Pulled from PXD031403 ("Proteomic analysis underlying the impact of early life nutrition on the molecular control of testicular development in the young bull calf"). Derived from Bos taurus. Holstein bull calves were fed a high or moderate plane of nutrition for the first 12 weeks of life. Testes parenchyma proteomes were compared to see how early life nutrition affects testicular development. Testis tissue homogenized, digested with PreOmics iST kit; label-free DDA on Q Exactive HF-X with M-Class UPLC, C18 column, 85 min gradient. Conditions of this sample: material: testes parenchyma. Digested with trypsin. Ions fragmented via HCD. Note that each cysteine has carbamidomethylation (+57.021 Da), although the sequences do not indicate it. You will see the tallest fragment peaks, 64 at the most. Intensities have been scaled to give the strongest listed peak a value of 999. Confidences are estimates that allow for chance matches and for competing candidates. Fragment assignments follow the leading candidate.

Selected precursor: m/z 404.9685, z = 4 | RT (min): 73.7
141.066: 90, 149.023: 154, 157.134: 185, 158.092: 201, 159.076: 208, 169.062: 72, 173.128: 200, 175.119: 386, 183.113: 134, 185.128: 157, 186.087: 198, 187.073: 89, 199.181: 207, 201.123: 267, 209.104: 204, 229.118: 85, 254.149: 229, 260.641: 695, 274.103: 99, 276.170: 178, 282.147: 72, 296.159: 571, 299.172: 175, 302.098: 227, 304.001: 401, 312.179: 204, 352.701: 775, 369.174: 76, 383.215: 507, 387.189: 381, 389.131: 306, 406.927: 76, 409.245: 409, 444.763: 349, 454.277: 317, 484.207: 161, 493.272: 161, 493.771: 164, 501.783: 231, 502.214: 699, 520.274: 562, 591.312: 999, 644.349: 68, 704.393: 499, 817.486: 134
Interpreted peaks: 175.119 [y1] | 312.179 [y2] | 383.215 [y3] | 520.274 [y4] | 260.641 [y4^2] | 591.312 [y5] | 296.159 [y5^2] | 704.393 [y6] | 352.701 [y6^2] | 817.486 [y7] | 409.245 [y7^2] | 444.763 [y8^2] | 501.783 [y9^2] | 201.123 [b2] | 387.189 [b4] | 502.214 [b5] | 158.092 [y1-NH3] | 493.272 [y9-NH3^2] | 183.113 [b2-H2O] | 254.149 [b3-H2O] | 369.174 [b4-H2O] | 484.207 [b5-H2O] | 173.128 [a2] | 141.066 [int. SA-H2O] | 157.134 [int. AL-CO] | 159.076 [int. SA] | 185.128 [int. AL] | 186.087 [int. NA] | 187.073 [int. AD] | 209.104 [int. AH] | 229.118 [int. DL] | 274.103 [int. SAD] | 299.172 [int. LNA] | 302.098 [int. ADD] | 389.131 [int. SADD] | 493.771 [y9-NH3^2+i]
Interpretation: LSADDLNALIAHAHR - 99%
Matched intensity: 88% | Cleavages seen: 12 of 14 | Protein: MICOS complex subunit MIC60 (IMMT, F1MXX0) | Location: 380-394 | Protein's organism: Bos taurus | Observed mass: 1615.845 Da